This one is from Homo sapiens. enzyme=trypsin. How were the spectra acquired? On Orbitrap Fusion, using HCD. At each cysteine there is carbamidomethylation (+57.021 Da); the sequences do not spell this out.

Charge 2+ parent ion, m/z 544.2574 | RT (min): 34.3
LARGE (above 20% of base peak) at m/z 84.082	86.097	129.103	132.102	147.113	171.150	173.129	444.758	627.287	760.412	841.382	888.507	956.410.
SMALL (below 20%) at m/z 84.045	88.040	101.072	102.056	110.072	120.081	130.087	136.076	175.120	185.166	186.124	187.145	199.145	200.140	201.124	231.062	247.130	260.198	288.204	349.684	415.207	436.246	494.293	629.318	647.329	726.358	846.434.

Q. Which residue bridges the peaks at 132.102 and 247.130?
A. The gap amounts to 115.028; the matching residue is aspartate (D) at residue mass 115.027.

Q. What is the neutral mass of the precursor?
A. With 1.00728 as the proton mass, (m/z − 1.00728) × 2 = 1086.500 Da.

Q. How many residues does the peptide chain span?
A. 10 amino acid residues.

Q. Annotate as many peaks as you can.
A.
132.102,y1 +I
247.130,y2 +D
415.207,b4
627.287,b6 +PD
726.358,b7 +V
841.382,b8 +D
956.410,b9 +D
86.097,immonium L/I
88.040,immonium D

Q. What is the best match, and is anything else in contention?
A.
  SGNRPDVDDI [0.99]

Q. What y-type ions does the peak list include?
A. y1 and y2.

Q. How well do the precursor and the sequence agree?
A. From the calculated m/z, 544.2544, an error of +5.6 ppm follows.